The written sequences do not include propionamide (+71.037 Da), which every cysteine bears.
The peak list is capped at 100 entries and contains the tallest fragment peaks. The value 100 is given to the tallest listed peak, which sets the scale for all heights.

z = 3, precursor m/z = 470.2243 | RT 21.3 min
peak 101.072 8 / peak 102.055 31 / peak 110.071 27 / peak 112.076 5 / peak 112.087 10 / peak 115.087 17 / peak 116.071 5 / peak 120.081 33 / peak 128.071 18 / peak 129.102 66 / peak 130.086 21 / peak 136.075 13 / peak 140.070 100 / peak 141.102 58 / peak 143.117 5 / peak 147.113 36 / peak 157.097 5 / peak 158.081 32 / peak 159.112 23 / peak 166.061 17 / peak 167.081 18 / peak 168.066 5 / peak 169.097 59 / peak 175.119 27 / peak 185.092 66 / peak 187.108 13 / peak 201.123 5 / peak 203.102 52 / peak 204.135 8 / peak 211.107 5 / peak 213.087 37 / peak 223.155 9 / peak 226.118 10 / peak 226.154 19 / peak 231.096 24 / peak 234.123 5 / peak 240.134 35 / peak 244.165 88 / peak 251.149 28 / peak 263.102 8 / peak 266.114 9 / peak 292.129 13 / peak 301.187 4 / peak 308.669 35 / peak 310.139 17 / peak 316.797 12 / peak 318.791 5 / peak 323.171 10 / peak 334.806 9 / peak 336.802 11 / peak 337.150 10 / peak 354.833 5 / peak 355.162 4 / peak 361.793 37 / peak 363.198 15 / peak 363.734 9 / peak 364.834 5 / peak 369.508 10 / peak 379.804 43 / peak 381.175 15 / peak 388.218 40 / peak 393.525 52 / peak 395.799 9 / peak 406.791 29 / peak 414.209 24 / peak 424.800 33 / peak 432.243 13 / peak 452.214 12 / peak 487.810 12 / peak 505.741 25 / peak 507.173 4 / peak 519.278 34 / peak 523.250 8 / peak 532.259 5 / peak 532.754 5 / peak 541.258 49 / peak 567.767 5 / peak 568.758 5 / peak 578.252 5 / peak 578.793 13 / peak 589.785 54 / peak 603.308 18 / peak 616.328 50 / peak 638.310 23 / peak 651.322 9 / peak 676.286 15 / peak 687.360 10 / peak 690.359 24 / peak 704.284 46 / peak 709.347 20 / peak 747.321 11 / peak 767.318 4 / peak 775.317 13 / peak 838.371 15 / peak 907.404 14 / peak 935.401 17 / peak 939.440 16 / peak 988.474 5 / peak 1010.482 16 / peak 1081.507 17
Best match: ETPAATEAPSSTPK, carrying a sodium ion in place of a proton (+21.982 Da) at an undetermined site - fairly high, 90%
Neutral mass: 1407.651 Da
Labelled peaks:
102.06	a1
129.10	y1-H2O
130.09	y1-NH3
147.11	y1
203.10	a2
213.09	b2-H2O
226.15	y2-H2O
231.10	b2
240.13	int(PAA)
244.17	y2
308.67	y6 2+
310.14	b3-H2O
381.18	b4-H2O
393.53	y12 3+
432.24	y4
452.21	b5-H2O
505.74	y10 2+
519.28	y5
532.26	y11-H2O 2+
541.26	y11 2+
589.79	y12 2+
616.33	y6
687.36	y7
704.28	b7-H2O
775.32	b8-H2O
939.44	y9
1010.48	y10
1081.51	y11

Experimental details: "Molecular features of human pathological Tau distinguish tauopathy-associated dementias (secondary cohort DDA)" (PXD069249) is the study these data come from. In terms of species, the sample is from Homo sapiens. Proteins were cut into peptides with trypsin. Mass spectrometer Q Exactive HF, fragmentation HCD.